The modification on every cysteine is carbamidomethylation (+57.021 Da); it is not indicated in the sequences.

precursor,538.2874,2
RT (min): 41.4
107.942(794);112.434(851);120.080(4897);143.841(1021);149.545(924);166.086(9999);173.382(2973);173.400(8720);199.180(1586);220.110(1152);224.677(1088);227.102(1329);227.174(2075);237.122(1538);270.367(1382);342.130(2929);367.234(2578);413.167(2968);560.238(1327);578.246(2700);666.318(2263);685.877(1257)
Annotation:
166.086 y1 +F
237.122 y2 +A
578.246 y5 +PED
227.174 b2 +LL
560.238 y5-H2O
199.180 a2
227.102 internal PE
342.130 internal PED
413.167 internal APED
120.080 imm F
Peptide call: LLLSAPEDAF (good, 85%); something else (speculative, 15%)
Mods: none; Elemental formula: C50H78N10O16; Theoretical neutral mass: 1074.5597 Da; Intensity explained: 56%; Observed mass: 1074.560 Da; Peptide ends: one end was not made by the enzyme; Order not fixed by the main ion series: L3-A5, P6-D8

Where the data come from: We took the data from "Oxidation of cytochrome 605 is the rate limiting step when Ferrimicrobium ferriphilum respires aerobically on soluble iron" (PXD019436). Organism(s): Ferrimicrobium acidiphilum DSM 19497. Conditions of this sample: run type: fraction series; strain: DSM 19497; material: cells; fraction: basic reverse phase fraction 09. Protein cleavage by trypsin. Which instrument and fragmentation? Orbitrap Fusion and HCD.